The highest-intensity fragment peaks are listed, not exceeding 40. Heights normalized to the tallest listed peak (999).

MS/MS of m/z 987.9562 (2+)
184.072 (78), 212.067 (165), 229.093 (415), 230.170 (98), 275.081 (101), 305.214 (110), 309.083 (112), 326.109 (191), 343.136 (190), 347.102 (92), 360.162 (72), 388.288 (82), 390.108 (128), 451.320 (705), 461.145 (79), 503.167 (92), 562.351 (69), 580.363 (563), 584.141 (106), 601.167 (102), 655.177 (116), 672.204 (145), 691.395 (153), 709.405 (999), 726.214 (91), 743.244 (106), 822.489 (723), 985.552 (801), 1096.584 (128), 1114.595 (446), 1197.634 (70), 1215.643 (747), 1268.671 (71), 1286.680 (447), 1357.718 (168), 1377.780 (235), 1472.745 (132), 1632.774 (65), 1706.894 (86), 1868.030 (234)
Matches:
1. NNNC(cam)DAATEYIEEK(tmtpro): 99%
Elemental formula: C75[13C]7H128N20[15N]2O32S | Calculated monoisotopic mass: 1973.8961 Da | Mass error: +0.9 ppm | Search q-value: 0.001 | Measured neutral mass: 1973.898 Da
Assignments: y1 451.32; y2 580.36; y3 709.41; y4 822.49; y5 985.55; y6 1114.60; y7 1215.64; y8 1286.68; y9 1357.72; y10 1472.75; y11 1632.77; b2 229.09; b3 343.14; b4 503.17; y2-H2O 562.35; y3-H2O 691.40; y6-H2O 1096.58; y7-H2O 1197.63; y8-H2O 1268.67; b2-NH3 212.07; b3-NH3 326.11; b5-NH3 601.17; b6-NH3 672.20; b7-NH3 743.24; internal NC(cam) 275.08; internal C(cam)DA 347.10; internal NC(cam)D 390.11; internal NC(cam)DA 461.15; cleaved tag 305.21

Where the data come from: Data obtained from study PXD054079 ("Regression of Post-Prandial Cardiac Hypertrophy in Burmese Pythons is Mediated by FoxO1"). Organism(s): Python bivittatus. The proteins were cleaved with trypsin. Spectrometer: Q Exactive HF-X. The software merged each recognised isotope cluster into one peak at charge 1.